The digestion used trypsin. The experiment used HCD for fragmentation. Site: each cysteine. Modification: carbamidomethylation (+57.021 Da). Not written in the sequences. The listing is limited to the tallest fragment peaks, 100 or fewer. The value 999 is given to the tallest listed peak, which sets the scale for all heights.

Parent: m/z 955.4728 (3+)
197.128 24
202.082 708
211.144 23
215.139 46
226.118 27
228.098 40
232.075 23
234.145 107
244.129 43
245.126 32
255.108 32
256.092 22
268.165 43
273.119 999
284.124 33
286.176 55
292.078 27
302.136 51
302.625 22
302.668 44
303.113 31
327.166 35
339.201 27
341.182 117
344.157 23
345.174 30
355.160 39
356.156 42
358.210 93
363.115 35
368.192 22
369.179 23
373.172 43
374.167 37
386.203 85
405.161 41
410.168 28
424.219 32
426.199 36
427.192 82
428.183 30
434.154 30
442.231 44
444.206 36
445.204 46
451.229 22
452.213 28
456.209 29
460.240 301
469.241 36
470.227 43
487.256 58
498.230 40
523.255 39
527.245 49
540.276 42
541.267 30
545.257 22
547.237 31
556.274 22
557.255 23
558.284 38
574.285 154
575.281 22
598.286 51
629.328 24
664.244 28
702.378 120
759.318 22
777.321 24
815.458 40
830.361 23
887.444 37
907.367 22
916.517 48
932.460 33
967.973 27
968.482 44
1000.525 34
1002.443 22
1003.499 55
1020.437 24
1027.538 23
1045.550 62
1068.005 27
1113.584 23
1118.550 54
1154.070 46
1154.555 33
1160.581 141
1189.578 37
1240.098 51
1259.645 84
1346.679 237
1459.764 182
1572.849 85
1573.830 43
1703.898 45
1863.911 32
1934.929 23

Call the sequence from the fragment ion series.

The precursor ion at m/z 955.4728 carries charge 3+, so its neutral mass is 2863.397 Da.

y ions read from the C-terminal end; the starting point is water plus a proton (19.018):
y2 234.145: +215.127 = perhaps K + S (order unknown)
y4 460.240: +226.095 = perhaps E + P (order unknown)
y5 574.285: +114.045 = N
y6 702.378: +128.093 = K
y7 815.458: +113.080 = L/I
y8 916.517: +101.059 = T
y9 1045.550: +129.033 = E
y10 1160.581: +115.031 = D
y11 1259.645: +99.064 = V
y12 1346.679: +87.034 = S
y13 1459.764: +113.085 = L/I
y14 1572.849: +113.085 = L/I
y15 1703.898: +131.049 = M
y16 1863.911: +160.013 = C(+57.02)
y17 1934.929: +71.018 = A
Gap from the last y ion to MH+: 929.47 = a stretch of undetermined residues

b series | from N-terminus | start H+ (1.007):
b2 202.082: +201.075 = perhaps N + S (order unknown)
b3 273.119: +71.037 = A
b4 386.203: +113.084 = L/I
b5 487.256: +101.053 = T
b6 558.284: +71.028 = A
b7 629.328: +71.044 = A

From b 629.328, y 1934.929 and the neutral mass: 301.15 = a stretch of undetermined residues

These steps get as far as <201.075>ALTAA<301.15>ACMLLSVDETLKN<226.095><215.127>, leaving the gaps open. I and L are not distinguished.

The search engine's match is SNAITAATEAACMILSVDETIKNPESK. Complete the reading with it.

201.075: SN, 201.075 by calculation
301.15: TEA, 301.127 by calculation
226.095: PE, 226.095 by calculation
215.127: SK, 215.127 by calculation
The peptide's calculated mass is 2863.394 Da.

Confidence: 0.99
What each peak is:
- IT-H2O internal, 197.128
- b2, 202.082
- IT internal, 215.139
- TAA-H2O internal, 226.118
- AC internal, 232.075
- y2, 234.145
- TAA internal, 244.129
- a3, 245.126
- b3-H2O, 255.108
- b3-NH3, 256.092
- AIT-H2O internal, 268.165
- b3, 273.119
- ATE-H2O internal, 284.124
- AIT internal, 286.176
- CM internal, 292.078
- ATE internal, 302.136
- AAC internal, 303.113
- y3-H2O, 345.174
- a4, 358.210
- ACM internal, 363.115
- b4-H2O, 368.192
- b4-NH3, 369.179
- AATE internal, 373.172
- b4, 386.203
- CMI internal, 405.161
- AACM internal, 434.154
- y4-H2O, 442.231
- y4, 460.240
- b5-H2O, 469.241
- b5-NH3, 470.227
- b5, 487.256
- b6-H2O, 540.276
- b6-NH3, 541.267
- y5-H2O, 556.274
- y5-NH3, 557.255
- b6, 558.284
- y5, 574.285
- b7, 629.328
- y6, 702.378
- y7, 815.458
- y8, 916.517
- y16²⁺, 932.460
- y17²⁺, 967.973
- y17²⁺ iso1, 968.482
- y18²⁺, 1003.499
- y9-H2O, 1027.538
- y9, 1045.550
- y19²⁺, 1068.005
- y20²⁺, 1118.550
- y21²⁺, 1154.070
- y10, 1160.581
- y22²⁺, 1189.578
- y23²⁺, 1240.098
- y11, 1259.645
- y12, 1346.679
- y13, 1459.764
- y14, 1572.849
- y15, 1703.898
- y16, 1863.911
- y17, 1934.929